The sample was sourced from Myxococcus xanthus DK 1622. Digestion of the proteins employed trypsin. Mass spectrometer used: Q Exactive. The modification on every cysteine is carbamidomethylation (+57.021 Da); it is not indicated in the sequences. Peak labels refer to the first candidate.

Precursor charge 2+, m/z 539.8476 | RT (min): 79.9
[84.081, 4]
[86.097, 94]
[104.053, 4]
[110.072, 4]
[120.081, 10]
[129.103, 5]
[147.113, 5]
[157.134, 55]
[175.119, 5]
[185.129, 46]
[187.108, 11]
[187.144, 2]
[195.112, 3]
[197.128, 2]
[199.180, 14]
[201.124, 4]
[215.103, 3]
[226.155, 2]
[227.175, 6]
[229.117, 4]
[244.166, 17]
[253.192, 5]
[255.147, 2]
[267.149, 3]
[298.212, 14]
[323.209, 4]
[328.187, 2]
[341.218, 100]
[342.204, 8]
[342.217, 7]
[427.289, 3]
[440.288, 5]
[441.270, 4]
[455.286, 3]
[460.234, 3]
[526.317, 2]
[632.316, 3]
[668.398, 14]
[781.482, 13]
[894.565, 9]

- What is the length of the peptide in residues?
  Number of residues: 10.

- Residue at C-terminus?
  Lysine [K].

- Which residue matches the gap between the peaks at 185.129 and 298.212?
  Difference 113.083, in line with leucine or isoleucine (L/I) (residue mass 113.084).

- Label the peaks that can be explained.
  147.11: y1; 244.17: y2; 341.22: y3; 440.29: y4; 668.40: y6; 781.48: y7; 894.57: y8; 185.13: b2; 298.21: b3; 129.10: y1-18; 226.16: y2-18; 323.21: y3-18; 157.13: a2; 195.11: int. PP; 197.13: int. VP; 199.18: int. LL-28; 201.12: int. LD-28; 227.18: int. LL; 229.12: int. LD; 328.19: int. DIV; 342.20: int. LLD; 441.27: int. LDIV; 455.29: int. LLLD; 84.08: imm. K-17; 86.10: imm. L/I

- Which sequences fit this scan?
  ALLLDIVPPK
ID confidence: 99%